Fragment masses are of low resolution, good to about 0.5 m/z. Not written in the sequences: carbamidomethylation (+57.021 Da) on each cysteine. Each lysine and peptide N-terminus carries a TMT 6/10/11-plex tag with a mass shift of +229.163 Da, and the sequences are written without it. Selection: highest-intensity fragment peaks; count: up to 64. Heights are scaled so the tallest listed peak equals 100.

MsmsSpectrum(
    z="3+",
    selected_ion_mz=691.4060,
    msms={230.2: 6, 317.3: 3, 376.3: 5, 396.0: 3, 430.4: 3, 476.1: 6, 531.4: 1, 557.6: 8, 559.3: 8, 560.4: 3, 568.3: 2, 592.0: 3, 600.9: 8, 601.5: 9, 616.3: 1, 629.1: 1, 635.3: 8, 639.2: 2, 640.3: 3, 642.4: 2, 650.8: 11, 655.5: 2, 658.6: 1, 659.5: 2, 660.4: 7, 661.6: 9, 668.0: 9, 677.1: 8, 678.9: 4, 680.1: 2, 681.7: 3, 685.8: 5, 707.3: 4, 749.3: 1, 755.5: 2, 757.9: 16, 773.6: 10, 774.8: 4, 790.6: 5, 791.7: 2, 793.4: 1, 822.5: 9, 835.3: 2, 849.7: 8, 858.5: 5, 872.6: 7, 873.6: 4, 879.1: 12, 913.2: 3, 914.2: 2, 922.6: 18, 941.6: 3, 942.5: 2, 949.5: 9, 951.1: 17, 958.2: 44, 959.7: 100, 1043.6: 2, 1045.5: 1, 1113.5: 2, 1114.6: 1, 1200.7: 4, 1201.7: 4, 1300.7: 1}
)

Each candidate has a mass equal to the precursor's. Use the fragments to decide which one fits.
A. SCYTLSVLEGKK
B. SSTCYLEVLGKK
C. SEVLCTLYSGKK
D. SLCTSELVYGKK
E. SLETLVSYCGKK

E
Matches among the b and y ions: 6 for A, 6 for B, 5 for C, 5 for D and 18 for E.

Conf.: 99%
Peak identities: {"317.3": "b1", "376.3": "y1", "396.0": "y3²⁺", "430.4": "b2", "476.1": "y4²⁺", "557.6": "y5²⁺", "559.3": "b3", "560.4": "b3+i", "592.0": "y6-H2O²⁺", "600.9": "y6²⁺", "650.8": "y7²⁺", "660.4": "b4", "661.6": "b10-H2O²⁺", "755.5": "b5-H2O", "757.9": "y9²⁺", "773.6": "b5 or y3-NH3", "790.6": "y3", "791.7": "y3+i", "872.6": "b6", "873.6": "b6+i", "941.6": "b7-H2O", "942.5": "b7-H2O+i", "959.7": "b7", "1200.7": "y6", "1201.7": "y6+i"}